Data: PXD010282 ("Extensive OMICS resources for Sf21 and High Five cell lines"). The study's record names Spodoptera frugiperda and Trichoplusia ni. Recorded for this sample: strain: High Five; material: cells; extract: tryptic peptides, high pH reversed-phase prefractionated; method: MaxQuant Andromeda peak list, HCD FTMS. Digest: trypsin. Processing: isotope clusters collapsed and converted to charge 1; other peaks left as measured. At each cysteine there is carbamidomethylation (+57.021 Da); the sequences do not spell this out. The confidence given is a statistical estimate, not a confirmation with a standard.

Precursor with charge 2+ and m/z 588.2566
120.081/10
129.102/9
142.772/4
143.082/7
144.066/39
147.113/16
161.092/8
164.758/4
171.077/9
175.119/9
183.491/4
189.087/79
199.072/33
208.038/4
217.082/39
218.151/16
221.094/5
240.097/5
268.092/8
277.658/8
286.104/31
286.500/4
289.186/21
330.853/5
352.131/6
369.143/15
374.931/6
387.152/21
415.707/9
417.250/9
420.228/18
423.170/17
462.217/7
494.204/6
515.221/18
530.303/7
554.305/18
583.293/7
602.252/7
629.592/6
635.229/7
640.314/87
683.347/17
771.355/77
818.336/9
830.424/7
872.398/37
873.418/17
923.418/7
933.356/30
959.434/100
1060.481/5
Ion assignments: 147.113 [y1] | 218.151 [y2] | 289.186 [y3] | 420.228 [y4] | 583.293 [y5] | 640.314 [y6] | 771.355 [y7] | 872.398 [y8] | 959.434 [y9] | 1060.481 [y10] | 217.082 [b2] | 129.102 [y1-H2O] | 199.072 [b2-H2O] | 286.104 [b3-H2O] | 387.152 [b4-H2O] | 189.087 [a2] | 143.082 [int AA] | 221.094 [int GY] | 352.131 [int MGY] | 423.170 [int GYMA]
ID: DTSTMGYMAAK
Confidence: 0.99
Elemental formula: C48H78N12O18S2
Monoisotopic mass: 1174.4998 Da
Precursor error: -1.0 ppm
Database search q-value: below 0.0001
Observed mass: 1174.499 Da
Stretches of unproven order: none